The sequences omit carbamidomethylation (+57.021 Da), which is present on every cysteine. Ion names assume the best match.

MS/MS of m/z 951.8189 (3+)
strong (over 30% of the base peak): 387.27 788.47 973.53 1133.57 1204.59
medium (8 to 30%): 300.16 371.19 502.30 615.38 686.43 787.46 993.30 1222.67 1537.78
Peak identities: 387.27 -> y3 +LVR, 502.30 -> y4 +D, 615.38 -> y5 +L, 686.43 -> y6 +A, 787.46 -> y7 +T, 973.53 -> y9 +GE, 1133.57 -> y10 +C, 1204.59 -> y11 +A
Suggested sequence: LPNLFHLATDVEGELACGETALDLVR - probable
Formula: C125H201N33O41S; Mass error: -1.0 ppm; Matched intensity: 78%; Backbone bonds with an ion: 8 of 25; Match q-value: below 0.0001; Order not shown by the fragments: L1-L15, G18-E19, L24-R26

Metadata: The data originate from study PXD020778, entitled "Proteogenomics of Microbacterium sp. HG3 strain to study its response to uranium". The sample was obtained from Microbacterium sp. Sample conditions: strain: HG3. Cleaved with trypsin. The spectra were recorded on Q Exactive HF.